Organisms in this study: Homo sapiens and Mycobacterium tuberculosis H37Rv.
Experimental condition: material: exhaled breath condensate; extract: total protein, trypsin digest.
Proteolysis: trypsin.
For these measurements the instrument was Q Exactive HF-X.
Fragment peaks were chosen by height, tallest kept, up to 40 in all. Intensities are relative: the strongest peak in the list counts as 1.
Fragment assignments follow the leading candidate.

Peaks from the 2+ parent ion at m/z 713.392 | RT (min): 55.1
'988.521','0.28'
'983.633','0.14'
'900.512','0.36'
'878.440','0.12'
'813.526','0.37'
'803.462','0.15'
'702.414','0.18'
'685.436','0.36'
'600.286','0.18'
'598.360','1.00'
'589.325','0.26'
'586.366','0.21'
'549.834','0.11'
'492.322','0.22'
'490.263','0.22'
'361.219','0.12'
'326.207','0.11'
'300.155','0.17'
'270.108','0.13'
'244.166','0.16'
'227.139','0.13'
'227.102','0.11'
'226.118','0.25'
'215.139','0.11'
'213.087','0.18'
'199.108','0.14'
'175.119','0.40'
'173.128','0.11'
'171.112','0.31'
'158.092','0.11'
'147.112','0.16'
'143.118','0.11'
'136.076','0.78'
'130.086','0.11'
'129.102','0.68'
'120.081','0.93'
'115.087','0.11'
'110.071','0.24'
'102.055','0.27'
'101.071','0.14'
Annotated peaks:
175.119	y1 +R
586.366	y5
685.436	y6 +V
813.526	y7 +K
983.633	y9 +GL
492.322	y9++
549.834	y10++ +D
598.360	y11++ +P
158.092	y1-NH3
270.108	int PDG
Candidates, best first:
- DDPDGLKVNIIAR: high
PTMs: none
Calculated monoisotopic mass: 1424.7623 Da
Cleavages seen: 7 of 12
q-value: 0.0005
Cleavage: one end was not made by the enzyme